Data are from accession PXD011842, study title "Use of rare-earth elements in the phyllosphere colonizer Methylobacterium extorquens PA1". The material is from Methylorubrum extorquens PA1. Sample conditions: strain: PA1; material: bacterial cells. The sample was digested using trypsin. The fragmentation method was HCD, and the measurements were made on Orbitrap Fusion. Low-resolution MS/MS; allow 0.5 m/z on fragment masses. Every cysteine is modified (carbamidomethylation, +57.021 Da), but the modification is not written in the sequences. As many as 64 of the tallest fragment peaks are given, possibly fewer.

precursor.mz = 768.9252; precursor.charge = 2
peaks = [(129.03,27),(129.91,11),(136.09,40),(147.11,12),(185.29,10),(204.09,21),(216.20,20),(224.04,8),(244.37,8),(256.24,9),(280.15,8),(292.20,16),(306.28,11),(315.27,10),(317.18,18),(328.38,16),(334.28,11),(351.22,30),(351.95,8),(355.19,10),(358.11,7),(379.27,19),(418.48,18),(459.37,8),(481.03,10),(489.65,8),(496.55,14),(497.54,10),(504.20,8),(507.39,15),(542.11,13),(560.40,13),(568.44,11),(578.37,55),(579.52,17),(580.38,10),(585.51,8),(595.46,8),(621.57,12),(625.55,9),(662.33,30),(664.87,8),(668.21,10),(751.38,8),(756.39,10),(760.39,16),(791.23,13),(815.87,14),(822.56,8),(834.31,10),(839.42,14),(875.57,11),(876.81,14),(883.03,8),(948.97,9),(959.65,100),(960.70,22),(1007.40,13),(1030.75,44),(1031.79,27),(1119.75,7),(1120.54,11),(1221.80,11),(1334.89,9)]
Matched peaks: 147.11 = y1 +K | 204.09 = y2 +G | 317.18 = y3 +L | 418.48 = y4 +T | 662.33 = y6 +PF | 959.65 = y9 +PSL | 1030.75 = y10 +A | 216.20 = b3 +SGA | 379.27 = b4 +Y | 507.39 = b5 +K | 578.37 = b6 +A | 875.57 = b9 +PSL | 1119.75 = b11 +PF | 560.40 = b6-H2O | 351.22 = a4 | 136.09 = Y immonium | 579.52 = b6 M+1 | 960.70 = y9 M+1 | 1031.79 = y10 M+1
Leading candidate: SGAYKAPSLPFTLGK, 0.99
Mods: none; Molecular formula: C72H113N17O20; Monoisotopic mass: 1535.8348 Da; Precursor error: +0.7 ppm; Explained intensity: 52%; Precursor neutral mass: 1535.836 Da